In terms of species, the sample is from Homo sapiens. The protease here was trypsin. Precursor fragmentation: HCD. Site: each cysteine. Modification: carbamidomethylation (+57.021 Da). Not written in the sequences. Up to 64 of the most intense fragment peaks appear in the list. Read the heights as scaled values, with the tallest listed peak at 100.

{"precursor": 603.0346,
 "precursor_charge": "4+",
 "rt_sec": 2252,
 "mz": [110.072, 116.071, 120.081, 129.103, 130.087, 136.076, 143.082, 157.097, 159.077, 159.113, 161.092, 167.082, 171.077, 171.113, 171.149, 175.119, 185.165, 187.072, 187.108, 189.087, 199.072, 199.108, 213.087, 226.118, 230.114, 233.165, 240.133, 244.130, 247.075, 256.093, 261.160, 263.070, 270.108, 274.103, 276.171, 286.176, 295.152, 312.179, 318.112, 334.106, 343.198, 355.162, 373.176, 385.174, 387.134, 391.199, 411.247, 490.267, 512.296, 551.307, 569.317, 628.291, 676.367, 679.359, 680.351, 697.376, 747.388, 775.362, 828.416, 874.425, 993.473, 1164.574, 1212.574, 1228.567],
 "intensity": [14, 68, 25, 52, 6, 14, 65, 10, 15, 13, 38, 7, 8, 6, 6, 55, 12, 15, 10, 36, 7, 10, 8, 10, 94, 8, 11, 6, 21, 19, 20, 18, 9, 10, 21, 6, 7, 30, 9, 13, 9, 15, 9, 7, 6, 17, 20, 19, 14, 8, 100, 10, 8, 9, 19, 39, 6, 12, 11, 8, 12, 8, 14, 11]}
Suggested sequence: STM(+15.99)DASVVFKDPTGEMQGTVHR [good]
Mods: oxidation on M3; Molecular formula: C100H161N29O36S2; Monoisotopic mass: 2408.1100 Da; Error: -0.3 ppm; Matched intensity: 46%; Cleavages seen: 9 of 21; Protein match: Homologous recombination OB-fold protein (HROB, Q8N3J3); Protein positions: 508-529
Fragment annotation: 110.072: imm(H) | 120.081: imm(F) | 161.092: a2 | 171.077: b2-H2O | 175.119: y1 | 189.087: b2 | 256.093: internal DAS-H2O | 274.103: internal DAS | 286.176: internal SVV | 295.152: y2-NH3 | 312.179: y2 | 318.112: b3-H2O | 334.106: internal M(+15.99)DA | 373.176: internal DASV | 385.174: internal PTGE | 391.199: internal FKD | 411.247: y3 | 490.267: internal VFKD | 512.296: y4 | 551.307: y5-H2O | 569.317: y5 | 679.359: y6-H2O | 680.351: y6-NH3 | 697.376: y6 | 828.416: y7 | 1212.574: y11